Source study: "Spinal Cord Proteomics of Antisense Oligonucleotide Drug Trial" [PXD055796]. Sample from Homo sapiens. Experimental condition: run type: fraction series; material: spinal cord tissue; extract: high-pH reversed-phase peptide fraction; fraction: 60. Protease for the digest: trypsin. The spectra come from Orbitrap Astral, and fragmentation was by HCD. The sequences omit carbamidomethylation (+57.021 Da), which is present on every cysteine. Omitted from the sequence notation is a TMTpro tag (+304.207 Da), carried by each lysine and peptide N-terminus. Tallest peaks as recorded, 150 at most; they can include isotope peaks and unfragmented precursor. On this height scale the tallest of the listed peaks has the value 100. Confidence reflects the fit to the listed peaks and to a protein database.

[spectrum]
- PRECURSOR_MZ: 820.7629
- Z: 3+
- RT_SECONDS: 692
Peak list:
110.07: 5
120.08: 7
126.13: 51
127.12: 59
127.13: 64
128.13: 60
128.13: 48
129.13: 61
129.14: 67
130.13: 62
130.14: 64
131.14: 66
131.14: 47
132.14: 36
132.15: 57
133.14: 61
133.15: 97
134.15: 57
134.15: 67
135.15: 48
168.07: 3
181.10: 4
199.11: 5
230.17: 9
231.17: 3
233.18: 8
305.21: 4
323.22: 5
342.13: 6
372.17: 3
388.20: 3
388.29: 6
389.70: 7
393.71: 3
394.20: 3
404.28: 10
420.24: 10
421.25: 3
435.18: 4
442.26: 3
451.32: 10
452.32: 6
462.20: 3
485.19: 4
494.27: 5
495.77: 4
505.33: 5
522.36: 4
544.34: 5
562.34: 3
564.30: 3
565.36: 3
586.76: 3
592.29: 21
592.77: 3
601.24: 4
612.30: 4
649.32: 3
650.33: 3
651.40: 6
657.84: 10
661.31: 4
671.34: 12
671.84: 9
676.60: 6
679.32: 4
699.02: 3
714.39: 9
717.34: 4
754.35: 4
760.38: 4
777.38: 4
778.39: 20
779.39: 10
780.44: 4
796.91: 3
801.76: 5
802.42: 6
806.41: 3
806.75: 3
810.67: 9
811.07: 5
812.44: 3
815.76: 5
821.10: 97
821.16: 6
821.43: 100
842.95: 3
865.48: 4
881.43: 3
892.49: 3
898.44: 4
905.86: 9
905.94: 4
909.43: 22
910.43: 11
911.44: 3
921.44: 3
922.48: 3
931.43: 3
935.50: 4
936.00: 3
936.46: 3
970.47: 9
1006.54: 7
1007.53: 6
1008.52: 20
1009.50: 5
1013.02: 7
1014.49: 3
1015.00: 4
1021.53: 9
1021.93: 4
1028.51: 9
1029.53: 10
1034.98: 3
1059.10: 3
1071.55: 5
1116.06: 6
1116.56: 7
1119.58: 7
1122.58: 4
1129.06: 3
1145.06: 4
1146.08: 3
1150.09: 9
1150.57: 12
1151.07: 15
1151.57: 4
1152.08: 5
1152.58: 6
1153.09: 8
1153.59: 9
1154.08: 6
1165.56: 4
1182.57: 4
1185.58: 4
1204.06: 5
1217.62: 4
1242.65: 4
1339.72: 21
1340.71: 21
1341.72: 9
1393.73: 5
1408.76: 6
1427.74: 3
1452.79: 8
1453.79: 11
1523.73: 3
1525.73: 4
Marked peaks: 451.32 is y1 +K, 522.36 is y2 +A, 651.40 is y3 +E, 802.42 is y4 +E(na), 1028.51 is y6 +PE, 1242.65 is y8 +TI, 1339.72 is y9 +P, 1452.79 is y10 +L, 420.24 is b1 +D, 592.29 is b3 +GD, 679.32 is b4 +S, 778.39 is b5 +V, 909.43 is b6 +M, 1008.52 is b7 +V, 505.33 is y2-NH3, 661.31 is b4-H2O, 760.38 is b5-H2O, 564.30 is a3, 881.43 is a6, 305.21 is tag ion, 126.13 is reporter, 127.12 is reporter, 127.13 is reporter, 128.13 is reporter, 128.13 is reporter, 129.13 is reporter, 129.14 is reporter, 130.13 is reporter, 130.14 is reporter, 131.14 is reporter, 131.14 is reporter, 132.14 is reporter, 132.15 is reporter, 133.14 is reporter, 133.15 is reporter, 134.15 is reporter, 134.15 is reporter, 135.15 is reporter, 452.32 is y1 isotope, 779.39 is b5 isotope, 910.43 is b6 isotope, 911.44 is b6 2nd isotope, 1453.79 is y10 isotope
Match: DGDSVMVLPTIPEEEAK plus a sodium ion in place of a proton (+21.982 Da), site not determined, very likely, 90%
Species: Homo sapiens; Observed mass: 2459.267 Da